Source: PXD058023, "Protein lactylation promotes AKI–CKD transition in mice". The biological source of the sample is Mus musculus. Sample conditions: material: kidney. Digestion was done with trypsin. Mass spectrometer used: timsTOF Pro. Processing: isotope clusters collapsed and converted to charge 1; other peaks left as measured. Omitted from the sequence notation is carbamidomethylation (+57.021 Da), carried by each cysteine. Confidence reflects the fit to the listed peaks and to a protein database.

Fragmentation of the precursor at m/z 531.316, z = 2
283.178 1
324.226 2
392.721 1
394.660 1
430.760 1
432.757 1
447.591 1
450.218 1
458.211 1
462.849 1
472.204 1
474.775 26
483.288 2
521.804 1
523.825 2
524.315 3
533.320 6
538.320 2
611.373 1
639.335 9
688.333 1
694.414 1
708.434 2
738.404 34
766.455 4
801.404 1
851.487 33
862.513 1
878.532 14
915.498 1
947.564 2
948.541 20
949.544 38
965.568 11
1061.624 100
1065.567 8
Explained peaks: 1061.624 precursor; 738.404 y5; 851.487 y6; 474.775 y7++; 948.541 y7; 639.335 y4; 324.226 b3; 538.320 b5
Match: LPIVDK[hydroxyisobutyryl]YK - more likely than not, 65%; alternatively LPIVDKYK[hydroxyisobutyryl] - less likely, 25%
Same sequence; the site is what is uncertain.